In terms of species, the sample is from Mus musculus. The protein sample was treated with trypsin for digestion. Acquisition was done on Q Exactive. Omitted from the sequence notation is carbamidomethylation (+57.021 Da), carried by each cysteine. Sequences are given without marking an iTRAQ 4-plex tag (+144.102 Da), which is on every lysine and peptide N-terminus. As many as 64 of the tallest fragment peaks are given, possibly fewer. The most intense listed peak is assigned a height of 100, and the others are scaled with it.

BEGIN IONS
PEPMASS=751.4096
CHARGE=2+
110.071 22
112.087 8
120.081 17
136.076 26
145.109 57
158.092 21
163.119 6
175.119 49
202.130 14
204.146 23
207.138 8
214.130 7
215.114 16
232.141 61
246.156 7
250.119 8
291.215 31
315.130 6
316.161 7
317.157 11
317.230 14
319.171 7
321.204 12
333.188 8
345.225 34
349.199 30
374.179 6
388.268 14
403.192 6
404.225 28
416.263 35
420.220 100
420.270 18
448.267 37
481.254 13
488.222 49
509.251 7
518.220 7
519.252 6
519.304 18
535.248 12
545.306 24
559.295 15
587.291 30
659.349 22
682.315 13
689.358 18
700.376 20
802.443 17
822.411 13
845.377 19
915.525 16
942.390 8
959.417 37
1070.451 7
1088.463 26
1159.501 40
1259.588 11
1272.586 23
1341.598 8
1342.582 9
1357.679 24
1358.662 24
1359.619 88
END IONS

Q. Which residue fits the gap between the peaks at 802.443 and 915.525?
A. The interval measures 113.082 and matches leucine or isoleucine (L/I), residue mass 113.084.

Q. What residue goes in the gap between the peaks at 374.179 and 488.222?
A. Difference 114.043, in line with asparagine (N) (residue mass 114.043).

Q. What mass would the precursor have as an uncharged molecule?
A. It comes to 1500.805 Da, via (m/z − 1.00728) × 2.

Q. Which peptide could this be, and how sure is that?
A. {"GDGNVLIAVDTAGR": "98%"}

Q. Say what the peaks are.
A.
m/z 232.141: y2
m/z 145.109: tag ion
m/z 488.222: b4
m/z 175.119: y1
m/z 587.291: b5
m/z 404.225: y4
m/z 158.092: y1-17
m/z 700.376: b6
m/z 689.358: y7
m/z 802.443: y8
m/z 915.525: y9
m/z 215.114: y2-17
m/z 559.295: a5
m/z 202.130: b1
m/z 317.157: b2
m/z 112.087: imm. R-17
m/z 214.130: y2-18
m/z 519.252: y5
m/z 374.179: b3

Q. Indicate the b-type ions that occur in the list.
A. b1, b2, b3, b4, b5 and b6.

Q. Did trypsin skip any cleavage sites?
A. None present.

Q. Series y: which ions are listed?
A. y1, y2, y4, y5, y7, y8 and y9.

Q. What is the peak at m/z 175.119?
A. The peak at m/z 175.119 belongs to y1, i.e. the last residue (R), charge 1+.